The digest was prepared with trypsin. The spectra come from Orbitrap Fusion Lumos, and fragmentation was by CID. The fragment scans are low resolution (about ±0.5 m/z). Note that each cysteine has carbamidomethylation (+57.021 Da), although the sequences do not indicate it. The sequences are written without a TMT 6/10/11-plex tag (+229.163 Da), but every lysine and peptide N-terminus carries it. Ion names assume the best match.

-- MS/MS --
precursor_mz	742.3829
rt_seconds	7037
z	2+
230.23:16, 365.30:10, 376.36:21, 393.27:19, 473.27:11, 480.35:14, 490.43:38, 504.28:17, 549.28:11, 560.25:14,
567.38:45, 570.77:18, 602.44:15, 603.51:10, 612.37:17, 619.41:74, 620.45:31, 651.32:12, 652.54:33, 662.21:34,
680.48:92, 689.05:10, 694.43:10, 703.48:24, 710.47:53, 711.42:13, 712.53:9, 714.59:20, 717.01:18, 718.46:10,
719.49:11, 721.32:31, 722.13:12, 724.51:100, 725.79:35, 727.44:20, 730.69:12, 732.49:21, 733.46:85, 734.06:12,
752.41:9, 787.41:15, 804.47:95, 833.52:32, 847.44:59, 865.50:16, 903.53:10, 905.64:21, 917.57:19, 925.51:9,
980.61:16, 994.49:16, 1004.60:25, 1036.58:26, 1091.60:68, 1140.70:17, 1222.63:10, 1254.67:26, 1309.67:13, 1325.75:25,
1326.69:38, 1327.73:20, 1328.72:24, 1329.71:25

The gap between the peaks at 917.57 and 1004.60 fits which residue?
With a residue mass of 87.03, serine (S) matches the gap of 87.03.

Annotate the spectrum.
m/z 365.30: a1
m/z 393.27: b1
m/z 480.35: b2
m/z 549.28: b3-H2O
m/z 567.38: b3
m/z 680.48: b4
m/z 733.46: precursor-H2O^2
m/z 787.41: y6-NH3
m/z 804.47: y6
m/z 905.64: b6
m/z 917.57: y7
m/z 1004.60: y8
m/z 1036.58: b7
m/z 1091.60: y9
m/z 1222.63: b8
m/z 1309.67: b9

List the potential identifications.
YSSIPQMWSR (99%)